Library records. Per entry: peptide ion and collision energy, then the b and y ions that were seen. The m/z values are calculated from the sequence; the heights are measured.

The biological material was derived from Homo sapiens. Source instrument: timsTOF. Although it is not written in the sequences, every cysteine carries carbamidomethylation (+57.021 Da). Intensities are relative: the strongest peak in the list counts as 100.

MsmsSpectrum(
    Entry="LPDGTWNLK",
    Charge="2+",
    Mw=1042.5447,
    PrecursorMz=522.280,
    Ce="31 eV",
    peaks=[(326.171,62,"b3"),(374.240,18,"y3"),(383.193,49,"b4"),(560.319,45,"y4"),(661.367,79,"y5"),(718.388,26,"y6"),(784.362,50,"b7"),(833.415,100,"y7"),(930.468,64,"y8")]
)

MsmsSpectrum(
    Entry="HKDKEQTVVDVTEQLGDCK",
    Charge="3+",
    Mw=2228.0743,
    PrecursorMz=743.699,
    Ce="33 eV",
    peaks=[(381.188,29,"b3"),(383.696,49,"b6++"),(422.170,28,"y3"),(434.220,46,"b7++"),(483.754,100,"b8++"),(590.801,33,"b10++"),(592.276,12,"y5"),(638.326,37,"b5"),(640.336,29,"b11++"),(690.859,43,"b12++"),(849.377,25,"y7"),(904.463,32,"b16++"),(950.425,44,"y8"),(961.976,12,"b17++"),(966.500,20,"b8"),(982.467,43,"y17++"),(1041.992,34,"b18++"),(1046.515,32,"y18++"),(1164.520,25,"y10")]
)

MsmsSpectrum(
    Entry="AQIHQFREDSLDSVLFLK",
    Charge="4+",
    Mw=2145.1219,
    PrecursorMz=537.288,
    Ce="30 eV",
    peaks=[(260.197,49,"y2"),(407.265,33,"y3"),(450.246,21,"b4"),(520.349,45,"y4"),(563.275,84,"b9++"),(606.791,27,"b10++"),(619.418,17,"y5"),(663.333,100,"b11++"),(706.450,29,"y6"),(720.847,47,"b12++"),(764.363,55,"b13++"),(821.477,80,"y7"),(917.478,13,"y15++"),(1125.544,30,"b9")]
)

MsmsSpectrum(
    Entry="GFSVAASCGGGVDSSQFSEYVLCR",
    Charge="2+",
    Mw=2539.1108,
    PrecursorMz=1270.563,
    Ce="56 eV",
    peaks=[(335.150,30,"y2"),(391.198,50,"b4"),(448.234,54,"y3"),(462.235,32,"b5"),(533.272,100,"b6"),(547.302,73,"y4"),(620.304,38,"b7"),(710.365,19,"y5"),(839.408,66,"y6"),(1050.467,55,"b12"),(1165.494,74,"b13"),(1288.599,39,"y10")]
)

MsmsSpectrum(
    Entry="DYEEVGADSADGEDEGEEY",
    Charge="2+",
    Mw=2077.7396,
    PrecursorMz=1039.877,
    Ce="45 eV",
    peaks=[(182.081,64,"y1"),(279.098,18,"b2"),(311.124,46,"y2"),(408.140,100,"b3"),(497.188,58,"y4"),(537.183,79,"b4"),(626.230,70,"y5"),(636.251,77,"b5"),(693.273,28,"b6"),(741.257,48,"y6"),(764.310,77,"b7"),(870.300,62,"y7"),(879.337,62,"b8"),(927.321,8,"y8"),(966.369,18,"b9"),(1042.348,43,"y9"),(1152.433,22,"b11"),(1200.417,20,"y11"),(1315.444,19,"y12"),(1386.482,43,"y13"),(1639.588,55,"b16")]
)

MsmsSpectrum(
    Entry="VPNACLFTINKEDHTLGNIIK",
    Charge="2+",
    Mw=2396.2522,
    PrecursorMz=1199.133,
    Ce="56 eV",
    peaks=[(542.239,100,"b5"),(655.323,93,"b6"),(802.392,45,"b7"),(895.536,53,"y8"),(1016.523,66,"b9"),(1130.566,29,"b10"),(1595.875,26,"y14")]
)